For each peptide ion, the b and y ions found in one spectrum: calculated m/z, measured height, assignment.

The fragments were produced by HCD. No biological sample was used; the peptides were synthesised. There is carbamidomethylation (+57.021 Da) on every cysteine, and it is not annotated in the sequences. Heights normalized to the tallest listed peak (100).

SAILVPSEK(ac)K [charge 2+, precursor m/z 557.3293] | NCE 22
159.0764 (3) = b2,
272.1605 (24) = b3,
315.6765 (1) = y5^2,
317.2183 (1) = y2,
365.2107 (1) = y6^2,
385.2445 (30) = b4,
478.2948 (10) = y8^2,
484.3130 (32) = b5,
533.2930 (1) = y4,
630.3457 (100) = y5,
729.4141 (30) = y6,
842.4982 (27) = y7,
955.5823 (3) = y8

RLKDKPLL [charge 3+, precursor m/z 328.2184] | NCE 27
132.1019 (57) = y1,
199.6473 (2) = b3^2,
245.1860 (5) = y2,
257.1608 (10) = b4^2,
270.1924 (32) = b2,
321.2083 (23) = b5^2,
342.2387 (20) = y3,
369.7347 (27) = b6^2,
398.2874 (8) = b3,
426.2767 (100) = b7^2,
470.3337 (4) = y4,
513.3143 (20) = b4,
585.3607 (14) = y5,
641.4093 (32) = b5,
738.4621 (3) = b6

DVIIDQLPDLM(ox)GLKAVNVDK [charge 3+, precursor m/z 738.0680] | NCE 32
147.1128 (10) = y1,
215.1026 (80) = b2,
262.1397 (18) = y2,
328.1867 (56) = b3,
361.2082 (5) = y3,
441.2708 (6) = b4,
475.2511 (14) = y4,
545.7999 (2) = y10^2,
556.2977 (3) = b5,
574.3195 (5) = y5,
602.3419 (15) = y11^2,
645.3566 (10) = y6,
659.8554 (4) = y12^2,
684.3563 (4) = b6,
708.3818 (100) = y13^2,
764.9238 (24) = y14^2,
773.4516 (11) = y7,
797.4404 (5) = b7,
819.9422 (4) = b15^2,
828.9531 (5) = y15^2,
886.4666 (23) = y16^2,
943.0086 (11) = y17^2,
999.5507 (2) = y18^2,
1090.5925 (9) = y10,
1203.6765 (4) = y11,
1269.6395 (4) = b11,
1318.7035 (3) = y12,
1415.7562 (33) = y13,
1528.8403 (1) = y14

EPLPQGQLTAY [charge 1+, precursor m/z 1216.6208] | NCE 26
437.2395 (1) = b4,
565.2980 (6) = b5,
595.3086 (2) = y5,
622.3195 (3) = b6,
652.3301 (4) = y6,
750.3781 (13) = b7,
863.4622 (21) = b8,
877.4414 (100) = y8,
964.5098 (13) = b9,
990.5255 (11) = y9,
1035.5470 (20) = b10,
1087.5782 (2) = y10

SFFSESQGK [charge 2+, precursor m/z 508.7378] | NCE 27
147.1128 (2) = y1,
204.1343 (5) = y2,
235.1077 (38) = b2,
332.1928 (3) = y3,
382.1761 (4) = b3,
391.6876 (14) = y7^2,
419.2249 (12) = y4,
465.2218 (3) = y8^2,
548.2675 (13) = y5,
635.2995 (50) = y6,
782.3679 (100) = y7,
929.4363 (1) = y8

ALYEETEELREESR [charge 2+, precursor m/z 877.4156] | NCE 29
175.1190 (16) = y1,
185.1284 (5) = b2,
262.1510 (100) = y2,
348.1918 (5) = b3,
391.1936 (20) = y3,
459.7356 (7) = y7^2,
520.2361 (9) = y4,
574.7808 (43) = y9^2,
639.3021 (27) = y10^2,
703.8234 (6) = y11^2,
785.3550 (23) = y12^2,
789.4213 (14) = y6,
918.4639 (8) = y7,
1234.5950 (6) = b10,
1363.6376 (9) = b11,
1492.6802 (68) = b12,
1579.7123 (10) = b13

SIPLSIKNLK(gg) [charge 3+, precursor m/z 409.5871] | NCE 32
201.1234 (75) = b2,
261.1557 (74) = y1,
298.1761 (46) = b3,
374.2398 (48) = y2,
411.2602 (11) = b4,
488.2827 (33) = y3,
513.8190 (15) = y8^2,
616.3777 (52) = y4,
729.4617 (16) = y5,
739.4713 (2) = b7,
816.4938 (100) = y6,
929.5778 (35) = y7